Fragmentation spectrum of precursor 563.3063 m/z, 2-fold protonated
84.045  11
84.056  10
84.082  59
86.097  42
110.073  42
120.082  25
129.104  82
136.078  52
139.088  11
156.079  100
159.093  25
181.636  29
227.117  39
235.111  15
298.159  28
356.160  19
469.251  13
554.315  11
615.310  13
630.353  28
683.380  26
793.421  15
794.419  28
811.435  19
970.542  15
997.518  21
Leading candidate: KWQTLIEAH
Estimated probability: 0.99
Modified residues: none
Precursor error: +0.2 ppm
Matched intensity: 66%
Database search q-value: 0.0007
Observed mass: 1124.598 Da
Termini: one end was not made by the enzyme
Marked peaks:
  84.045 imm. E-H2O
  84.082 imm. K-NH3
  86.097 imm. L/I
  110.073 imm. H
  156.079 y1
  159.093 imm. W
  227.117 y2
  298.159 b2-NH3
  356.160 y3
  469.251 y4
  554.315 p-H2O²⁺
  683.380 y6
  793.421 y7-H2O
  794.419 y7-NH3
  811.435 y7
  970.542 b8
  997.518 y8

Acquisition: Sample species: Arabidopsis thaliana. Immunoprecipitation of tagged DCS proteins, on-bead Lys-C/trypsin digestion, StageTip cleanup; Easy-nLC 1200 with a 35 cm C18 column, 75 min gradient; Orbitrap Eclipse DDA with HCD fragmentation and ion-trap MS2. Sample conditions: genotype: DCS2 overexpression (YFP tag); treatment: immunoprecipitation bait DCS2 (YFP tag). Enzyme used for proteolysis: trypsin. Fragmentation was done with HCD.